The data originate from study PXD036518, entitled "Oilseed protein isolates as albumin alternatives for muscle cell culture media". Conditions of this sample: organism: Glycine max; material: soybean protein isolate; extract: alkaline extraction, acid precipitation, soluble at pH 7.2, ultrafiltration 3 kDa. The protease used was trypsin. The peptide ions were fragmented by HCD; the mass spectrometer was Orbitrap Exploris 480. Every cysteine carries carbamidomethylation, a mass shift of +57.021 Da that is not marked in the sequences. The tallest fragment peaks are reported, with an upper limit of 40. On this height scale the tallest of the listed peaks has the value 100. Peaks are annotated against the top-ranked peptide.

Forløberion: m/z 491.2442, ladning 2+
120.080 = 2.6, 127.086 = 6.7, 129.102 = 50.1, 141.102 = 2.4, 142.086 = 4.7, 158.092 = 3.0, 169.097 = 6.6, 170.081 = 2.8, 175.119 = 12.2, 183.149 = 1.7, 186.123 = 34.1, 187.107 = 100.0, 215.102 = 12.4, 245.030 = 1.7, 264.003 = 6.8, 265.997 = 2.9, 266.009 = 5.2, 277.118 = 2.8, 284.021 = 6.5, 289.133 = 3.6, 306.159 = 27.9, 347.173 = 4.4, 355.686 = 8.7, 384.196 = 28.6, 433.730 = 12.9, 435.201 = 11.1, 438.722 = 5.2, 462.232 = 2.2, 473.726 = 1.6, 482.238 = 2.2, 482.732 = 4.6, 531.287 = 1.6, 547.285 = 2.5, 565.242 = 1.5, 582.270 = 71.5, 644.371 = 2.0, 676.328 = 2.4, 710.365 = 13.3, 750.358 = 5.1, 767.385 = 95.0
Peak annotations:
120.080,immonium F
158.092,y(1)-NH3
175.119,y(1)
186.123,internal GK
187.107,a(2)
215.102,b(2)
277.118,internal FE
289.133,y(2)-NH3
306.159,y(2)
347.173,y(5)-NH3++
355.686,y(5)++
384.196,y(6)++
433.730,y(7)++
435.201,y(3)
462.232,internal GKFE
482.238,precursor-H2O++
482.732,precursor-NH3++
547.285,b(5)
565.242,y(4)-NH3
582.270,y(4)
676.328,b(6)
710.365,y(5)
750.358,y(6)-NH3
767.385,y(6)
Rank 1: DVGKFEMR
How sure: very high, 99%
Calculated mass: 980.4750 Da; Error: -1.1 ppm; Cleavages seen: 7 of 7; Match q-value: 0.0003; Precursor neutral mass: 980.474 Da